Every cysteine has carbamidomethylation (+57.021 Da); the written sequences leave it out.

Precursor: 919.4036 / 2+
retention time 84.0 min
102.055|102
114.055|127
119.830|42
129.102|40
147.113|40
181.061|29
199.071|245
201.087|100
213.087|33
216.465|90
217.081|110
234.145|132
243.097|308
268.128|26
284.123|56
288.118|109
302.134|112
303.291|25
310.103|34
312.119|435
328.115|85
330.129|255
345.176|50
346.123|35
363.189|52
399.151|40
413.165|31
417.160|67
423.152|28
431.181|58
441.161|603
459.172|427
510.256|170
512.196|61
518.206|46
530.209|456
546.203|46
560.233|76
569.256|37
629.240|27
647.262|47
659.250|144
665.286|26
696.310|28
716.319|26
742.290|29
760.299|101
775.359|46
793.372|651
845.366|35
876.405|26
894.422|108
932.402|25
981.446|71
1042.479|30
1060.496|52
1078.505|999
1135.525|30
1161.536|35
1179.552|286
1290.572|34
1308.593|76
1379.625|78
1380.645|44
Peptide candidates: {"(+42.01)-AESEAETPSTPGEFESK": 0.99}
PTMs: acetylation on the N-terminus | Theoretical neutral mass: 1836.7901 Da | Matched intensity: 90% | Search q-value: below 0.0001 | Protein match: Sulfotransferase 4A1 (SULT4A1, Q9BR01) | Species: Homo sapiens | Order not fixed by the main ion series: P11-E13
Fragment annotation:
* 102.06 = immonium E
* 114.06 = b1
* 129.10 = y1-H2O
* 147.11 = y1
* 199.07 = int(ES-H2O)
* 201.09 = int(EA)
* 217.08 = int(ES)
* 234.15 = y2
* 243.10 = b2
* 284.12 = int(PGE)
* 288.12 = int(SEA)
* 302.13 = a3
* 312.12 = b3-H2O
* 328.12 = int(ESE-H2O)
* 330.13 = b3
* 345.18 = y3-H2O
* 346.12 = int(ESE)
* 363.19 = y3
* 417.16 = int(ESEA)
* 441.16 = b4-H2O
* 459.17 = b4
* 510.26 = y4
* 512.20 = b5-H2O
* 530.21 = b5
* 560.23 = int(PGEFE)
* 569.26 = int(PSTPGE)
* 647.26 = int(PGEFES)
* 659.25 = b6
* 742.29 = b7-H2O
* 760.30 = b7
* 775.36 = y7-H2O
* 793.37 = y7
* 876.41 = y8-H2O
* 894.42 = y8
* 981.45 = y9
* 1060.50 = y10-H2O
* 1078.51 = y10
* 1161.54 = y11-H2O
* 1179.55 = y11
* 1290.57 = y12-H2O
* 1308.59 = y12
* 1379.63 = y13

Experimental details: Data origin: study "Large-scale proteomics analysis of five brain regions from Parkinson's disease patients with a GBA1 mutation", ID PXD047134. Sample species: Homo sapiens. The proteins were cleaved with trypsin. The peptide ions were fragmented by HCD; the mass spectrometer was Q Exactive HF.